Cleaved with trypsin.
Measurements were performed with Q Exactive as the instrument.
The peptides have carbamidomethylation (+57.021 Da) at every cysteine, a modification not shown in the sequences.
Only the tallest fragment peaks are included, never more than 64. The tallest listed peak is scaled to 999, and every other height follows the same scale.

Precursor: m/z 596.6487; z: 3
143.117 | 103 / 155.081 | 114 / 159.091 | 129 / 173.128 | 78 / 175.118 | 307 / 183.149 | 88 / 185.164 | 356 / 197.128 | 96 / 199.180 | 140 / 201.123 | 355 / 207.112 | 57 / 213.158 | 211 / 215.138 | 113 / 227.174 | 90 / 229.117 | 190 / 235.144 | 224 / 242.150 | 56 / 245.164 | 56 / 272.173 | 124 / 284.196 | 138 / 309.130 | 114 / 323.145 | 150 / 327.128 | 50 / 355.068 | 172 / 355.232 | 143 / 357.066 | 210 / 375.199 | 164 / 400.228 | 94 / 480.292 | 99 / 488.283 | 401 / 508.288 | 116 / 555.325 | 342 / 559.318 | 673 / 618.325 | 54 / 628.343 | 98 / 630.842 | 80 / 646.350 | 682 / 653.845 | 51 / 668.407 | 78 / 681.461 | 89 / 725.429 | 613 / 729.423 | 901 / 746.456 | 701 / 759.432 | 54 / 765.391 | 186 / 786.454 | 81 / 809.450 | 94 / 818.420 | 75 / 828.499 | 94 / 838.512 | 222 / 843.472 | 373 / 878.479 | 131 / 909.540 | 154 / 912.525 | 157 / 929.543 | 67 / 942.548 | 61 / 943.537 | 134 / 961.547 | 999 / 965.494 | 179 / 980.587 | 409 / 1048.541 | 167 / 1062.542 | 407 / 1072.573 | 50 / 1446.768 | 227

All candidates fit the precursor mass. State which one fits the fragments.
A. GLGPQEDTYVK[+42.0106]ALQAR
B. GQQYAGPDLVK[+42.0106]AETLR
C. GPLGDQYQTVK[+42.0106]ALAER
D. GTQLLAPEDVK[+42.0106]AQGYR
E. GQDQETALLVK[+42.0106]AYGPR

Option: C; peptide: GPLGDQYQTVK[+42.0106]ALAER.

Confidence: 90%
Peak assignments: imm K(ac) = 143.117, b2 = 155.081, y1 = 175.118, internal K[+42.0106]AL = 355.232, y3 = 375.199, y4 = 488.283, y5 = 559.318, y6 = 729.423, y7 = 828.499, y8-NH3 = 912.525, y8 = 929.543